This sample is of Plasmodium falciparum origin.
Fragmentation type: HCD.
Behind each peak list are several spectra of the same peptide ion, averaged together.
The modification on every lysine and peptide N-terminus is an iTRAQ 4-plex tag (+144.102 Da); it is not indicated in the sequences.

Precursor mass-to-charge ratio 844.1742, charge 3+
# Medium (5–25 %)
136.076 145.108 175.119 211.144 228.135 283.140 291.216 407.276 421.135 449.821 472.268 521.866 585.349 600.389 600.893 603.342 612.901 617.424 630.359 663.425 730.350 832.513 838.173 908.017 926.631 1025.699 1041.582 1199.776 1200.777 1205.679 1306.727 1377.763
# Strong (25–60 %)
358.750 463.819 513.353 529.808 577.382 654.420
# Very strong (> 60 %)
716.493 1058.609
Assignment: SKLVPLVQATFPENAVTKR
Match probability: 0.99
Could also be: none
PTMs: only the fixed ones; Molecular formula: C107[13C]9H196N29[15N]3O30; Calculated monoisotopic mass: 2529.5008 Da
Ions assigned: y8 = 1058.609; b4 = 716.493; b8++ = 577.382; y8++ = 529.808; b6++ = 463.819; b10-H2O++ = 654.420; b7++ = 513.353; b4++ = 358.750; b7 = 1025.699; b9++ = 612.901; b6 = 926.631; b3 = 617.424; y9 = 1205.679; y10 = 1306.727; y9++ = 603.342; y6 = 832.513; b5++ = 407.276; y15++ = 908.017; y11 = 1377.763; internal PL = 211.144; y8-NH3 = 1041.582; intact tag = 145.108; precursor-H2O+++ = 838.173; internal VQ = 228.135; b10++ = 663.425; y1 = 175.119